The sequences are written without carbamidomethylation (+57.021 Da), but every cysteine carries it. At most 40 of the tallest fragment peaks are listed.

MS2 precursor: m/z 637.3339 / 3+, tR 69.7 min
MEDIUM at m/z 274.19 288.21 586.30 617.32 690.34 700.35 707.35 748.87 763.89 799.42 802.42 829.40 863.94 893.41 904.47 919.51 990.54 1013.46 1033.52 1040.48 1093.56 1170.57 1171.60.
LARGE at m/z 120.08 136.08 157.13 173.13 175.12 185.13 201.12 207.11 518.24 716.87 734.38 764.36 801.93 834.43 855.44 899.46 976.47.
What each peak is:
mz,ion
157.13,a2
175.12,y1
185.13,b2
274.19,y2
690.34,y6
904.47,y8
1033.52,y9
1170.57,y10
Proposed sequence: LAEALLEHETLSAEEVR
Chance of being right: 0.90
Other candidates: none
Formula: C82H136N22O30
Calculated monoisotopic mass: 1908.9793 Da
Intensity explained: 19%
Bond coverage: 7 of 16
Protein's organism: Toxoplasma gondii
Measured neutral mass: 1908.980 Da
Order taken from the database: L1-A2, E3-E7, T10-L11, S12-E15

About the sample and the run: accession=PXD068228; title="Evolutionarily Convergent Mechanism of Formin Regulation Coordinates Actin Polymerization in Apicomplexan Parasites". This sample is of Toxoplasma gondii ME49 origin. Recorded for this sample: strain: ME49; extract: in-gel tryptic digest. Proteins were cut into peptides with trypsin. The instrument was Orbitrap Eclipse.